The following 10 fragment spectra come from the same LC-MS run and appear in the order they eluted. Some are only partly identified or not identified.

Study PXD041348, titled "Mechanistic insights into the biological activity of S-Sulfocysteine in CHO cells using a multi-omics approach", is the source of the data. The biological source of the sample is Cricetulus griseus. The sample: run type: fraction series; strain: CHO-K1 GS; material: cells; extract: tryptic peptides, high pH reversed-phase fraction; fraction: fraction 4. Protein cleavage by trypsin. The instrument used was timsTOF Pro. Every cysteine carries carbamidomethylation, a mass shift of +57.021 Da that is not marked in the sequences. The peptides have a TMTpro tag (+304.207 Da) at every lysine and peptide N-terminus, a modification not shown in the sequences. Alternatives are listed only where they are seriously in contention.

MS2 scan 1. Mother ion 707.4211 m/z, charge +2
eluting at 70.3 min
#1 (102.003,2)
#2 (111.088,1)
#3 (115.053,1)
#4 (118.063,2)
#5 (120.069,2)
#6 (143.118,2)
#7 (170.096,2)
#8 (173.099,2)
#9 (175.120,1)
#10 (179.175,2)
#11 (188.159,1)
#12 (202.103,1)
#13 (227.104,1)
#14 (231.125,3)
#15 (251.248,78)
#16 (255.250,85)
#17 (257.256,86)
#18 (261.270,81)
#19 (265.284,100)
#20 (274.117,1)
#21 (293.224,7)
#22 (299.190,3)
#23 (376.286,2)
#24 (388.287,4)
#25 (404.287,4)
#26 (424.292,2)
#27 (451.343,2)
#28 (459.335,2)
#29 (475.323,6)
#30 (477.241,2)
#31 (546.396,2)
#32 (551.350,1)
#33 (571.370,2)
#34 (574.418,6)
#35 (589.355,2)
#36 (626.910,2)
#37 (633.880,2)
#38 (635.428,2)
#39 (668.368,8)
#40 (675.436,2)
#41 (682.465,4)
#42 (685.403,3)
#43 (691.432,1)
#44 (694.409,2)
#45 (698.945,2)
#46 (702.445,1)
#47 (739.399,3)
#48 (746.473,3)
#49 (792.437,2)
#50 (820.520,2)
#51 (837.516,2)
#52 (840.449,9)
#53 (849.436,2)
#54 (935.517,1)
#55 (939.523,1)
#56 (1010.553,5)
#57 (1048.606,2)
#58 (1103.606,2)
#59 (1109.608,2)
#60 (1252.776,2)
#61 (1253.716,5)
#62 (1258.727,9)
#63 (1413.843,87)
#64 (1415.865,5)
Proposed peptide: VAVTAGCK 0.90
Formula: C49[13C]14H110N12[15N]4O17S; Theoretical neutral mass: 1412.8307 Da; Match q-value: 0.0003; Neutral mass: 1412.828 Da; Order taken from the database: G6-K8
Explained peaks: a1 = 376.29, b1 = 404.29, b2 = 475.32, a3 = 546.40, y3 = 668.37, b4 = 675.44, y4 = 739.40, b5 = 746.47, y5 = 840.45, y6 = 939.52, y7 = 1010.55, p = 1413.84

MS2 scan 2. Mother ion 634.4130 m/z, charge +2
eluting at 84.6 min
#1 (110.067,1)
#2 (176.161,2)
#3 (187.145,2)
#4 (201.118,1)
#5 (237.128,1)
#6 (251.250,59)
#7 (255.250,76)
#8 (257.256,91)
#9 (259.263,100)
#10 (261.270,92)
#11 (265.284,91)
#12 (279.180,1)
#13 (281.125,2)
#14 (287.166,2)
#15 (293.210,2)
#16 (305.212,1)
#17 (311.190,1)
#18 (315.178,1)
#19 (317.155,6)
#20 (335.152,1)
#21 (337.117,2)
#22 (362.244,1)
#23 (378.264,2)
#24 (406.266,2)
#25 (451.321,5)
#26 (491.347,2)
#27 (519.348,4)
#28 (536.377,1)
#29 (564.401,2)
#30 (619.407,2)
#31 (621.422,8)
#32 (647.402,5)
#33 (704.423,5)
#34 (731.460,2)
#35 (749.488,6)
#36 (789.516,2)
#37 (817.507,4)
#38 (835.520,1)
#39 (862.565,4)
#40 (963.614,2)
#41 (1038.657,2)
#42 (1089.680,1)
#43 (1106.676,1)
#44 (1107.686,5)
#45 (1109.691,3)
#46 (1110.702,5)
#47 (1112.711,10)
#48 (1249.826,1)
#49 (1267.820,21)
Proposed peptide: TLGGALK 0.70; TLGAGLK 0.20
These differ by one swap of neighbours.
Neutral mass: 1266.811 Da
Explained peaks, assuming the first: cleaved tag = 305.21, a1 = 378.26, b1 = 406.27, y1 = 451.32, a2 = 491.35, b2 = 519.35, y2 = 564.40, b5 = 704.42, y5 = 749.49, a6 = 789.52, b6 = 817.51, y6 = 862.57, p = 1267.82

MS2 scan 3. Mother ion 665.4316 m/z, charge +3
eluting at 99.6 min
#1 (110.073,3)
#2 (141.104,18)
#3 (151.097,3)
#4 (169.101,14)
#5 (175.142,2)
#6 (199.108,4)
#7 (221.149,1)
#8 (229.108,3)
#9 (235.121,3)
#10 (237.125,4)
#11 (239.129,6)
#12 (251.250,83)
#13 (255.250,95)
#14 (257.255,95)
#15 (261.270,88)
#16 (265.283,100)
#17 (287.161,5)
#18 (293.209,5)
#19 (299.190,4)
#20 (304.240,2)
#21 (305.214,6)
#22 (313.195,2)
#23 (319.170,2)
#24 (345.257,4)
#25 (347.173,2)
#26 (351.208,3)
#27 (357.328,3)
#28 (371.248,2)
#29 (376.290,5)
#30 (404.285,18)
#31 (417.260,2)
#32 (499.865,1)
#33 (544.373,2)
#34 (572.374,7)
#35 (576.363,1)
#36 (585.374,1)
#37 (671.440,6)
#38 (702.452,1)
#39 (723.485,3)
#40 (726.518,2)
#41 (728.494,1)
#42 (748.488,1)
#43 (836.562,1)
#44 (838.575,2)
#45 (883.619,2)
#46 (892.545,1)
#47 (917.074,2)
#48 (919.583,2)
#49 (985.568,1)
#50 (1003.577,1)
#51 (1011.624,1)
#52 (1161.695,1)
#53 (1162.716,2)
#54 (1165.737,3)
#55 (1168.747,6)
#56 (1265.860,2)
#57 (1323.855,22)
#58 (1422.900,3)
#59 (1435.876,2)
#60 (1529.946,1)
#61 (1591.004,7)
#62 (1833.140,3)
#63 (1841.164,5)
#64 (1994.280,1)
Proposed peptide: VPAVPETLKK 0.90
Formula: C74[13C]21H163N15[15N]6O23; Theoretical neutral mass: 1993.2757 Da; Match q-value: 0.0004; Neutral mass: 1993.273 Da; Order taken from the database: P2-A3, P5-L8
Explained peaks: cleaved tag = 305.21, a1 = 376.29, b1 = 404.29, a3 = 544.37, b3 = 572.37, b4 = 671.44, y2 = 883.62, y6 = 1323.86, y7 = 1422.90, y9 = 1591.00, p = 1994.28

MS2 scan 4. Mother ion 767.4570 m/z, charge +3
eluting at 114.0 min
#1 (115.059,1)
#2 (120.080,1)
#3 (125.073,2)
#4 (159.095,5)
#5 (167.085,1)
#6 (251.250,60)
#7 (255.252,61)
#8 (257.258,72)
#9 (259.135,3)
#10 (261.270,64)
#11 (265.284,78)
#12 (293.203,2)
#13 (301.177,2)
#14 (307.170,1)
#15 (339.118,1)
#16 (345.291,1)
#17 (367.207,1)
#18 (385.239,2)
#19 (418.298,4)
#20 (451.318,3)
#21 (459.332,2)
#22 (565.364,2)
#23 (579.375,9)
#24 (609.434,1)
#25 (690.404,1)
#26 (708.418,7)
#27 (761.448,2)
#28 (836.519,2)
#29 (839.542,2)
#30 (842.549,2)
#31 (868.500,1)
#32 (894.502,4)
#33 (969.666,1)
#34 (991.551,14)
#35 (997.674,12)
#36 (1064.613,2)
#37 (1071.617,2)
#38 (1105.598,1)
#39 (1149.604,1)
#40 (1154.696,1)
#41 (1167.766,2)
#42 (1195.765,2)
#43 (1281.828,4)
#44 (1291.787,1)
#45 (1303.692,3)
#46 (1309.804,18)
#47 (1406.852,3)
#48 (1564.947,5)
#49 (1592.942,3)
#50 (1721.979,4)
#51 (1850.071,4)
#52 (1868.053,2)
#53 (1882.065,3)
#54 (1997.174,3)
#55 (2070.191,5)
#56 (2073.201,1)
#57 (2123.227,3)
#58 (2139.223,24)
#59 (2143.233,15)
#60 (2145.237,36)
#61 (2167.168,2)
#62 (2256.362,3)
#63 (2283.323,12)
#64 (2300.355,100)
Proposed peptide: LFKPTNPWEQK 0.90
Formula: C90[13C]21H173N19[15N]6O26; Theoretical neutral mass: 2299.3510 Da; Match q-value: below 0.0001; Organism: Cricetulus griseus; Neutral mass: 2299.349 Da; Order taken from the database: P4-T5
Explained peaks: immonium F = 120.08, b1 = 418.30, y1 = 451.32, b2 = 565.36, y2 = 579.38, y3-H2O = 690.40, y3 = 708.42, p-H2O+++ = 761.45, y9++ = 868.50, y4 = 894.50, a3 = 969.67, y5 = 991.55, b3 = 997.67, y6 = 1105.60, a5 = 1167.77, b5 = 1195.77, b6-H2O = 1291.79, y8 = 1303.69, b6 = 1309.80, b7 = 1406.85, a8 = 1564.95, b8 = 1592.94, b9 = 1721.98, p = 2300.36

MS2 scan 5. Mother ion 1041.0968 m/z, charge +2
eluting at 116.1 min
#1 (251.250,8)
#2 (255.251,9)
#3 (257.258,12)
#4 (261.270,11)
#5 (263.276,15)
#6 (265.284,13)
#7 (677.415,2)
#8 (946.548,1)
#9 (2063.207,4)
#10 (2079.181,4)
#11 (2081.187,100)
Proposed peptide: QLFQLNSPATPEK 0.60
Neutral mass: 2080.179 Da
Explained peaks: y3 = 677.42, y6 = 946.55, p = 2081.19

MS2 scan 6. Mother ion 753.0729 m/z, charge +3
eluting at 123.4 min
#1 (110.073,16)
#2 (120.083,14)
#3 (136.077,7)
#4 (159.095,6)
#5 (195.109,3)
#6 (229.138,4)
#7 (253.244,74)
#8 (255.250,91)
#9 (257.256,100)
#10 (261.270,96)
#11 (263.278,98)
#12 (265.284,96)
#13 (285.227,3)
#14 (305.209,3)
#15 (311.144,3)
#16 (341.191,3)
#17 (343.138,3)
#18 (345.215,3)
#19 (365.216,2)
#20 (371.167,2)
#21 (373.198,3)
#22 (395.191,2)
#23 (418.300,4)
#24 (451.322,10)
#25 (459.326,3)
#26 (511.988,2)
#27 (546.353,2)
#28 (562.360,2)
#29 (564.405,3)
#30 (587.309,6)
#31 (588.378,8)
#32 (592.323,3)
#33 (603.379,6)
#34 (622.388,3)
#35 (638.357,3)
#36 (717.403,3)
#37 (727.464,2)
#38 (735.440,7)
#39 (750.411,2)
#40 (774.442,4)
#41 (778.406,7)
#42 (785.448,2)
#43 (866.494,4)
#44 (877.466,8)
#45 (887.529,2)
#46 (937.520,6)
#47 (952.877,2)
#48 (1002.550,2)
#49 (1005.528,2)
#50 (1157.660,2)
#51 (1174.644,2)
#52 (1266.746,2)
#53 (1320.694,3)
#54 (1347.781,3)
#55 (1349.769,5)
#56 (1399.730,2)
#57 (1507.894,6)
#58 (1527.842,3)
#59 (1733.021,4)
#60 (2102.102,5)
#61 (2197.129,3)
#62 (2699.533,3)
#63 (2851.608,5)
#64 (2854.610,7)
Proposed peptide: LGQNGLDNGFAMFHK 0.90
Formula: C89[13C]14H159N23[15N]4O27S; Theoretical neutral mass: 2256.1971 Da; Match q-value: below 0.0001; Organism: Cricetulus griseus; Neutral mass: 2256.197 Da; Order taken from the database: G2-Q3, N4-G5, N8-F10
Explained peaks: immonium H = 110.07, immonium F = 120.08, b1 = 418.30, y1 = 451.32, y2 = 588.38, b3 = 603.38, y3 = 735.44, b5 = 774.44, y4 = 866.49, b6 = 887.53, y5 = 937.52, b7 = 1002.55, b10 = 1320.69

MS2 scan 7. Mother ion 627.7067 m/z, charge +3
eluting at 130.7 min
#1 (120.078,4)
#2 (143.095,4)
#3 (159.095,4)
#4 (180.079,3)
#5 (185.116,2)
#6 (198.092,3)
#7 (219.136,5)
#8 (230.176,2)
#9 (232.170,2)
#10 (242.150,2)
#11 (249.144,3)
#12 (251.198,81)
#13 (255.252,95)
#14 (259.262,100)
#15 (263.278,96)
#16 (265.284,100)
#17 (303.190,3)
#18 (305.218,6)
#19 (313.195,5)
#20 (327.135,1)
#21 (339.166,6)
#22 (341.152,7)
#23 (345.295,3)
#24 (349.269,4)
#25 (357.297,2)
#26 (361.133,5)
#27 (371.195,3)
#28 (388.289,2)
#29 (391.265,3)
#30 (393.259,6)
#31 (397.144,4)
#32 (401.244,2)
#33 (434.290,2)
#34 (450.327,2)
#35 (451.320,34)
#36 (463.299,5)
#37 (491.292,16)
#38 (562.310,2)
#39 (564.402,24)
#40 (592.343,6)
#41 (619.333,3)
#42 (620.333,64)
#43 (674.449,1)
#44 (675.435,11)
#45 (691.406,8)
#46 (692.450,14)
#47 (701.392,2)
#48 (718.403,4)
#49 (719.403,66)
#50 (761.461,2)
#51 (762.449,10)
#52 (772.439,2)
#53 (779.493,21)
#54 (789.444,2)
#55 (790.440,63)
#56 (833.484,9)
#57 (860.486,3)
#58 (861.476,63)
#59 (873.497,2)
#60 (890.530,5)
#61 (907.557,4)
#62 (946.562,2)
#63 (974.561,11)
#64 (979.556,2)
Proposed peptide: WEVAALQSQLK 0.99
Formula: C74[13C]14H143N17[15N]4O23; Theoretical neutral mass: 1880.1017 Da; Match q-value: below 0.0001; Organism: Cricetulus griseus; Neutral mass: 1880.098 Da; Order taken from the database: S8-Q9
Explained peaks: LQ internal = 242.15, y1-NH3 = 434.29, y1 = 451.32, a1 = 463.30, b1 = 491.29, y2 = 564.40, a2 = 592.34, b2 = 620.33, y3-H2O = 674.45, y3-NH3 = 675.44, a3 = 691.41, b3-H2O = 701.39, b3 = 719.40, a4 = 762.45, y4 = 779.49, b4 = 790.44, a5 = 833.48, b5 = 861.48, y5-NH3 = 890.53, y5 = 907.56, a6 = 946.56, b6 = 974.56

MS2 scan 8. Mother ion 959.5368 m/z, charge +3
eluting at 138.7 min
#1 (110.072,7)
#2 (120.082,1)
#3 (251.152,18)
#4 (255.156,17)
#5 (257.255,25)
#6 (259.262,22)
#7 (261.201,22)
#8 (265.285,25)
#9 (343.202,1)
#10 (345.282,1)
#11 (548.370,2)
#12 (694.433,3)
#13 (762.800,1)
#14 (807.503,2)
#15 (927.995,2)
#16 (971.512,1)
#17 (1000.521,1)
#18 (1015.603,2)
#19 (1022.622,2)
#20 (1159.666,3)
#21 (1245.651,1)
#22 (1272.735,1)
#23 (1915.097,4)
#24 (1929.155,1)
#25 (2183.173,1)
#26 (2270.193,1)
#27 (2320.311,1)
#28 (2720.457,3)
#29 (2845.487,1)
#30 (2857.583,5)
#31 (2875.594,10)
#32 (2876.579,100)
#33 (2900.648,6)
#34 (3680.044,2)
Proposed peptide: GLSLGGSDGGASILDLHSGALSVGK 0.90
Formula: C112[13C]14H212N30[15N]4O41; Theoretical neutral mass: 2875.5900 Da; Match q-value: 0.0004; Neutral mass: 2875.589 Da; Order taken from the database: G1-D15, G19-L21, V23-K25
Explained peaks: immonium H = 110.07, y4 = 694.43, b17++ = 928.00, b18++ = 971.51, y8 = 1022.62, y9 = 1159.67, b12-H2O = 1245.65, y10 = 1272.74, b21 = 2183.17, b22 = 2270.19, p = 2876.58

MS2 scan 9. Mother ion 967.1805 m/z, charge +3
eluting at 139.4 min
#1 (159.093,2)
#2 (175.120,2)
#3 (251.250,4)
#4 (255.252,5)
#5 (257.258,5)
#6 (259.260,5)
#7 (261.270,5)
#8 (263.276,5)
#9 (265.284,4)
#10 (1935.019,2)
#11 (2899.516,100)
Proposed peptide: SLCPETWPTWAGRPQDGVAVLVR 0.60
Neutral mass: 2898.520 Da
Explained peaks: immonium W = 159.09, y1 = 175.12, p = 2899.52

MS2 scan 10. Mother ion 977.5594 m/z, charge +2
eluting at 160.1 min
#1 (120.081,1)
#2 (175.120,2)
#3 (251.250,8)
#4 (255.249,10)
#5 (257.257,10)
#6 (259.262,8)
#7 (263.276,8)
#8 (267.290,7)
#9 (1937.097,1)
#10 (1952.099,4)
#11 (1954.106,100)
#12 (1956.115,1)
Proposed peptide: SLINSQAGFVTMILR 0.60
Neutral mass: 1953.104 Da
Explained peaks: immonium F = 120.08, y1 = 175.12, p = 1954.11